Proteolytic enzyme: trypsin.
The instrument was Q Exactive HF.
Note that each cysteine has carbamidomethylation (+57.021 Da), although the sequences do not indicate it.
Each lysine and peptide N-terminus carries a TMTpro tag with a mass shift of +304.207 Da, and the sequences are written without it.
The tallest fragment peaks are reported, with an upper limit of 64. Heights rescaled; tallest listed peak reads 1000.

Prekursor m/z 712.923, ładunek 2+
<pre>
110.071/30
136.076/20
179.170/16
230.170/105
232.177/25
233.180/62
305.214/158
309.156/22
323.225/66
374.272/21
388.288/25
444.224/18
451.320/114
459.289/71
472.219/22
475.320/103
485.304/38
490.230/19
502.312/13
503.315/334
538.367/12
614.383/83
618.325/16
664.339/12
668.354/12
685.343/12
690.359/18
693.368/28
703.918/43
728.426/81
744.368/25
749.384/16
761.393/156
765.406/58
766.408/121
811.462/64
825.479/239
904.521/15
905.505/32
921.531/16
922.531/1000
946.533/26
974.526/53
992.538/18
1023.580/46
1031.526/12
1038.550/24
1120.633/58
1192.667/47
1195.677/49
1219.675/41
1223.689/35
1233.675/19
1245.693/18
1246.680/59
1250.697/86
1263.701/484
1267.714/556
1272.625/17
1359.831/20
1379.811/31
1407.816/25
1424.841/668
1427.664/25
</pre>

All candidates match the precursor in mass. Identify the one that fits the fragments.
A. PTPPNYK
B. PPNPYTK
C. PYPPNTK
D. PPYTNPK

(A)

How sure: secure, 99%
Fragment matches:
m/z 136.076: immonium Y
m/z 305.214: intact tag
m/z 309.156: internal PPN
m/z 374.272: a1
m/z 451.320: y1
m/z 472.219: internal PPNY
m/z 475.320: a2
m/z 485.304: b2-H2O
m/z 503.315: b2
m/z 614.383: y2
m/z 703.918: precursor-H2O++
m/z 728.426: y3
m/z 811.462: b5
m/z 825.479: y4
m/z 905.505: y5-NH3
m/z 922.531: y5
m/z 946.533: a6
m/z 974.526: b6
m/z 1023.580: y6
m/z 1424.841: precursor